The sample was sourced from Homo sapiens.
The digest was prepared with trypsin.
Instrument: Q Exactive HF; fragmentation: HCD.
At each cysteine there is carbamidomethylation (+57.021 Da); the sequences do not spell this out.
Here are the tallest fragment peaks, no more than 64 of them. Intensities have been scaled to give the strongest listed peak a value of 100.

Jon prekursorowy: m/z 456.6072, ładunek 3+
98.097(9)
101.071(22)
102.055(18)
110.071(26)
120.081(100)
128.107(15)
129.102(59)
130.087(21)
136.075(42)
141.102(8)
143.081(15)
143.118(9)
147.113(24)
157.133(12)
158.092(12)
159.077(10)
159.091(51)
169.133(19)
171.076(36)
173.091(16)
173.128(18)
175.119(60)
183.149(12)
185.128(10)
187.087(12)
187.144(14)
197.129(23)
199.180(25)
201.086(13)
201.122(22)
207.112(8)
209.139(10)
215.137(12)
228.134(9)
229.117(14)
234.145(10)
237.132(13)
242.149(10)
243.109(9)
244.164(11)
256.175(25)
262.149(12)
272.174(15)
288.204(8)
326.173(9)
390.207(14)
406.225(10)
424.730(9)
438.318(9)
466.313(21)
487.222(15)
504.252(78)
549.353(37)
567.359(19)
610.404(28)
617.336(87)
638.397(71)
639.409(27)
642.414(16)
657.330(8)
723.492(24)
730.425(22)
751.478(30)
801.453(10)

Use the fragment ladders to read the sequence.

At charge 3+, a precursor m/z of 456.6072 gives a neutral mass of 1366.800 Da.

The y series goes from the C-terminus, and its starting value is water plus a proton (19.018):
y1 175.119: +156.101 = R
y2 262.149: +87.030 = S
y3 390.207: +128.058 = Q
y4 504.252: +114.045 = N
y5 617.336: +113.084 = L/I
y6 730.425: +113.089 = L/I
y7 801.453: +71.028 = A
Remainder from the last y ion to MH+: 566.35 = a gap, left open

The b series is read from the N-terminus and starts from a proton (1.007):
b2 256.175: +255.168 = a gap consistent with R + V
b4 466.313: +210.138 = a gap consistent with L/I + P
b5 567.359: +101.046 = T
b6 638.397: +71.038 = A
b7 751.478: +113.081 = L/I

These singly charged ions give only part of the sequence: [255.168][210.138]TALLNQSR. L stands for leucine or isoleucine, which have the same mass.

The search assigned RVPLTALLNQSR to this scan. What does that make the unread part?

RV accounts for the 255.168 gap (calc. 255.170).
PL accounts for the 210.138 gap (calc. 210.137).
The whole peptide comes to 1366.804 Da, against 1366.800 measured.

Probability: 99%
Identified fragments: 175.119 [y1], 262.149 [y2], 390.207 [y3], 504.252 [y4], 617.336 [y5], 730.425 [y6], 801.453 [y7], 256.175 [b2], 466.313 [b4], 567.359 [b5], 638.397 [b6], 751.478 [b7], 158.092 [y1-NH3], 487.222 [y4-NH3], 120.081 [b2-NH3++], 549.353 [b5-H2O], 438.318 [a4], 610.404 [a6], 157.133 [AL-CO internal], 169.133 [VP-CO internal], 173.091 [TA internal], 185.128 [AL internal], 187.144 [LT-CO internal], 197.129 [VP internal], 215.137 [LT internal], 228.134 [LN internal], 243.109 [NQ internal], 101.071 [immonium Q]